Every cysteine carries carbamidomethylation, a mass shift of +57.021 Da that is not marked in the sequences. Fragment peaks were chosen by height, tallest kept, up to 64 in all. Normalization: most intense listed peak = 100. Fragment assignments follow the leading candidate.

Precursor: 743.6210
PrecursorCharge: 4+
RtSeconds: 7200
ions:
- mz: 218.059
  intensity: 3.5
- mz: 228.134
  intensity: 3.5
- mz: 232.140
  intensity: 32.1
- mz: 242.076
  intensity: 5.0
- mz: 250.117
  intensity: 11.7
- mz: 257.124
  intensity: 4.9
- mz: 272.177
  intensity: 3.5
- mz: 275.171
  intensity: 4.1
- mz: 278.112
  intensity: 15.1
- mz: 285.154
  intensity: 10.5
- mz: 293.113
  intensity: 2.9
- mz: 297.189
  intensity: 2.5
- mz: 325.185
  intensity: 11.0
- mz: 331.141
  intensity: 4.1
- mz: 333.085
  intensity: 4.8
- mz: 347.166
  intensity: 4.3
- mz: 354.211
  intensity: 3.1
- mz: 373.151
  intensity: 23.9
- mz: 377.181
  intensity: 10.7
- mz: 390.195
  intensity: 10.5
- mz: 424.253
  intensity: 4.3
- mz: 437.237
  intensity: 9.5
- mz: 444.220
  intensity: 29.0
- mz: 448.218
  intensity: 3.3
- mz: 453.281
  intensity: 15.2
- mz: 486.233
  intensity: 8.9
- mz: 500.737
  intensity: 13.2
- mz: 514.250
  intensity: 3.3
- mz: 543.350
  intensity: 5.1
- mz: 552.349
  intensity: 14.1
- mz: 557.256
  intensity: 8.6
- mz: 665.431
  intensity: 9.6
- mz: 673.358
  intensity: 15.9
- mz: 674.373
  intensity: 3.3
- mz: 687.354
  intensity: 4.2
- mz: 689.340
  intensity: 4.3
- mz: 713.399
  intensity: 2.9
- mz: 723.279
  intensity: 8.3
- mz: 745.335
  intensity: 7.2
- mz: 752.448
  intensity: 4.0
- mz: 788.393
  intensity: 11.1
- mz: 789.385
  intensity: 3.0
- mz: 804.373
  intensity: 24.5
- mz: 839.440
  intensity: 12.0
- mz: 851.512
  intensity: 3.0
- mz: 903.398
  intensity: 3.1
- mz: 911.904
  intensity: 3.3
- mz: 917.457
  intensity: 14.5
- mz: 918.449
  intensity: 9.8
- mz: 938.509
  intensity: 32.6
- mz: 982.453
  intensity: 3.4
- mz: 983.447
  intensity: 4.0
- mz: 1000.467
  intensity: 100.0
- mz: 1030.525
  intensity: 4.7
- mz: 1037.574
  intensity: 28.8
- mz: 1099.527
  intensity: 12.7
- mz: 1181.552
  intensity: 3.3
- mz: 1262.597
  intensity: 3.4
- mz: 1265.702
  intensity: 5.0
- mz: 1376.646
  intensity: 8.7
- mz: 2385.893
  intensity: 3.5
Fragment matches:
232.140 y2 +GR
347.166 y3 +N(deam)
444.220 y4 +P
673.358 y6 +TK
788.393 y7 +D
1000.467 y9 +PD
500.737 y9^2
1099.527 y10 +V
1262.597 y11 +Y
1376.646 y12 +N
373.151 b3 +GEW
486.233 b4 +I
839.440 b8
938.509 b9 +V
1037.574 b10 +V
982.453 y9-18
983.447 y9-17
218.059 internal CG
228.134 internal IN
250.117 internal NY-28
278.112 internal NY
285.154 internal GIN
325.185 internal PGAV
331.141 internal CGI
333.085 internal DCG
354.211 internal KPGA
377.181 internal NYV
424.253 internal PGAVV
448.218 internal GINY
557.256 internal PDDTK
Putative peptide: GEWIKPGAVVIDCGINYVPDDTKPN(deam)GR (very strong, 99%)
Mods: deamidation on N25; Chemical formula: C131H203N35O42S; Calculated monoisotopic mass: 2970.4546 Da; Precursor error: +0.1 ppm; Bonds covered: 14 of 26; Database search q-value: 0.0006; Residues the ladder does not order: G1-W3, K5-A8, I11-I15, P19-D20, T22-K23, G26-R27

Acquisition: Enzyme: trypsin. Acquisition was done on Q Exactive Plus.